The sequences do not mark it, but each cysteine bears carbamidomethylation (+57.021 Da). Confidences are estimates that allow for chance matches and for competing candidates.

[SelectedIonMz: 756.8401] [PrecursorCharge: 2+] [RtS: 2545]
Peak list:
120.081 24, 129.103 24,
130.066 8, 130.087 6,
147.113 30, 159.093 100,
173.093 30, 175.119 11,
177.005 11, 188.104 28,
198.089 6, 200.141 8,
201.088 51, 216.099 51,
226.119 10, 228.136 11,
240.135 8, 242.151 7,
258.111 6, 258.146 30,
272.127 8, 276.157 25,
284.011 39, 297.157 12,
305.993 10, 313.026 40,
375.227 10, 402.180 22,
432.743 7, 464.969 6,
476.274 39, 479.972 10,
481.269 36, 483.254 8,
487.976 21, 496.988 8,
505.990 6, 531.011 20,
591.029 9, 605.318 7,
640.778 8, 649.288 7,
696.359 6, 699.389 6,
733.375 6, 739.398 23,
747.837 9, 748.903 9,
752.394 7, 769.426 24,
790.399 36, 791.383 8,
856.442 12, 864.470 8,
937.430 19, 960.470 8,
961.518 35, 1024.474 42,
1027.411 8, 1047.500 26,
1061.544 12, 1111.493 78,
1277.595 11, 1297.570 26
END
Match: NTWSSM(ox)GQETVEK
Est. probability: 0.99
Chemical formula: C62H97N17O25S
Calculated monoisotopic mass: 1511.6562 Da
Precursor mass error: +6.2 ppm
Matched intensity: 52%
Bond coverage: 11 of 12
Source protein: COMM domain-containing protein 10 (COMMD10, Q9Y6G5)
Protein's organism: Homo sapiens
Annotation: 147.113 -> y1 | 276.157 -> y2 | 375.227 -> y3 | 476.274 -> y4 | 605.318 -> y5 | 733.375 -> y6 | 790.399 -> y7 | 937.430 -> y8 | 1024.474 -> y9 | 1111.493 -> y10 | 1297.570 -> y11 | 649.288 -> y11(2+) | 216.099 -> b2 | 402.180 -> b3 | 129.103 -> y1-H2O | 130.087 -> y1-NH3 | 258.146 -> y2-H2O | 960.470 -> y9-CH4SO | 1047.500 -> y10-CH4SO | 640.778 -> y11-NH3(2+) | 198.089 -> b2-H2O | 188.104 -> a2 | 747.837 -> parent-H2O(2+) | 258.111 -> int(QE) | 159.093 -> imm W

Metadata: In terms of species, the sample is from Homo sapiens. These are HCD spectra.